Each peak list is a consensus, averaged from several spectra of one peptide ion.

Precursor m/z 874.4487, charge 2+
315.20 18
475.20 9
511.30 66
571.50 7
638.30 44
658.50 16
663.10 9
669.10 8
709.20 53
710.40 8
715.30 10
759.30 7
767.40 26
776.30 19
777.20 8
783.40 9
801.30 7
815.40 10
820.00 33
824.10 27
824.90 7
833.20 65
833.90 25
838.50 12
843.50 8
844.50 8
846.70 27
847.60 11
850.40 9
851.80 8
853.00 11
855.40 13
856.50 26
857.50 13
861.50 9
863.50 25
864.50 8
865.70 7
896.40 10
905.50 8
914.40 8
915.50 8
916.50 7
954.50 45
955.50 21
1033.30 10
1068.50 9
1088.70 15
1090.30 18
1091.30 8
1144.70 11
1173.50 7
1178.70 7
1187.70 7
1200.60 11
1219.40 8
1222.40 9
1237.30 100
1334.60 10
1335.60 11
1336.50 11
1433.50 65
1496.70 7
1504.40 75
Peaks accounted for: [(315.20, "y3"), (511.30, "y5"), (658.50, "y6"), (663.10, "b6"), (715.30, "y7"), (759.30, "b7-17"), (776.30, "b7"), (777.20, "b7 isotope"), (843.50, "y8"), (905.50, "b8"), (1033.30, "b9"), (1068.50, "y10-17"), (1090.30, "b10"), (1091.30, "b10 isotope"), (1200.60, "y11"), (1219.40, "b11-18"), (1237.30, "b11"), (1334.60, "b12"), (1433.50, "b13"), (1504.40, "b14")]
Best hit: GDVIYDIEQGFPVAPK 99%
Calculated monoisotopic mass: 1746.8829 Da
Share of listed intensity explained: 41%
Protein match: Allantoinase (allB, P77671)
Protein positions: 429-444
Order not fixed by the main ion series: G1-Y5, P15-K16

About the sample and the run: Source organism: Escherichia coli. Fragmentation: CID. Fragment m/z values are accurate only to about 0.5.